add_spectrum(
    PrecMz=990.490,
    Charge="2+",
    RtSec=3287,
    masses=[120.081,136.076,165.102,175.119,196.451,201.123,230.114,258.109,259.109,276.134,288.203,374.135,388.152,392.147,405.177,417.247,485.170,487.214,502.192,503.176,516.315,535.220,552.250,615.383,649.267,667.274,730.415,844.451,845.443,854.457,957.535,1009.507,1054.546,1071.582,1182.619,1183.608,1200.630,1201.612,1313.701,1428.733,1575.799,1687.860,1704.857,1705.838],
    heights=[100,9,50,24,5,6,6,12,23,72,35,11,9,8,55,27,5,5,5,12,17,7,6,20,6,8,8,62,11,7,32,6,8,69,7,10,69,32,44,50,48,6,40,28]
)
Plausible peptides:
1) FQEFDLENINDVVEIR [near certain]
Modifications: none; Monoisotopic mass: 1978.9636 Da; Bonds covered: 14 of 15; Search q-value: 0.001; Organism: Homo sapiens; Precursor neutral mass: 1978.965 Da; Order not fixed by the main ion series: F1-Q2
Explained peaks: 120.08 [Imm-F] | 276.13 [b2] | 1200.63 [y10] | 1071.58 [y9] | 844.45 [y7] | 405.18 [b3] | 1428.73 [y12] | 1575.80 [y13] | 1313.70 [y11] | 1704.86 [y14] | 288.20 [y2] | 957.54 [y8] | 417.25 [y3] | 175.12 [y1] | 259.11 [b2-NH3] | 615.38 [y5] | 516.32 [y4] | 258.11 [int. QE] | 374.14 [int. EFD-H2O] | 1183.61 [y10-NH3] | 388.15 [b3-NH3] | 667.27 [b5] | 730.42 [y6] | 1054.55 [y9-NH3] | 392.15 [int. EFD] | 1182.62 [y10-H2O] | 535.22 [b4-NH3] | 649.27 [b5-H2O] | 552.25 [b4] | 230.11 [int. QE-CO]

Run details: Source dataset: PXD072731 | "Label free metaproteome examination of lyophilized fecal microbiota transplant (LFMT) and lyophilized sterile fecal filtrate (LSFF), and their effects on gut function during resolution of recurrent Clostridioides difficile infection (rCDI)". The sample is from Homo sapiens. The enzyme used for digestion was trypsin. Acquired on Orbitrap Exploris 480 with HCD.